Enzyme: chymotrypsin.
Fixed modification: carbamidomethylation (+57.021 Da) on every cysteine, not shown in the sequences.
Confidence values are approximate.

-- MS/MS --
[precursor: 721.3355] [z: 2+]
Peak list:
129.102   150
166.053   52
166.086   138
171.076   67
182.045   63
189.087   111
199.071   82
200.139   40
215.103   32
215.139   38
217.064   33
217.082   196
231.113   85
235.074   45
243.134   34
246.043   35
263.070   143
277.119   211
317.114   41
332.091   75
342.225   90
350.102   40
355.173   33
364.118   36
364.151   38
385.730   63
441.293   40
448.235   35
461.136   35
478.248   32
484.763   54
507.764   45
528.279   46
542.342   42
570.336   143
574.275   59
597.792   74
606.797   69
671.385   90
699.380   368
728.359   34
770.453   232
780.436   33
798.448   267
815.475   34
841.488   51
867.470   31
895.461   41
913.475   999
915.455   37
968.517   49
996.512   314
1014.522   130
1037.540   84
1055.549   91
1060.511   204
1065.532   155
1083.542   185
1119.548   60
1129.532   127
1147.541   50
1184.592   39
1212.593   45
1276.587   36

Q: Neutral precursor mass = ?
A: Neutral mass = 2 × (m/z − 1.00728) = 1440.656 Da.

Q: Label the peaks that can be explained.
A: 913.475 = b8, 699.380 = b6, 996.512 = b9-CH4SO, 798.448 = b7, 770.453 = a7, 277.119 = y2-H2O, 1060.511 = b9, 217.082 = int SE, 1083.542 = b10-CH4SO, 570.336 = b5, 263.070 = int DM[Oxidation], 166.086 = y1, 1129.532 = b10-H2O, 189.087 = int SE-CO, 342.225 = b3, 671.385 = a6, 199.071 = int SE-H2O, 332.091 = int DM[Oxidation]S-H2O, 1119.548 = a10, 574.275 = b10²⁺, 1147.541 = b10, 235.074 = int M[Oxidation]S, 1212.593 = b11-CH4SO, 542.342 = a5, 895.461 = b8-H2O, 350.102 = int DM[Oxidation]S, 441.293 = b4, 364.151 = y3-H2O, 1276.587 = b11, 364.118 = int M[Oxidation]SE, 448.235 = b8-H2O²⁺, 780.436 = b7-H2O, 217.064 = int M[Oxidation]S-H2O, 215.103 = int VD

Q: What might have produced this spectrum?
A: GKRVEEVDM[Oxidation]SEF (prob. 99%)

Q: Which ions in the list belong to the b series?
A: b3, b4, b5, b6, b7, b8, b9, b10 and b11.

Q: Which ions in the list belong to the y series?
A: y1.

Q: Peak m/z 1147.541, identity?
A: Ion: b10. m/z: 1147.541. Corresponds to the first 10 residues (GKRVEEVDMS), charge 1+.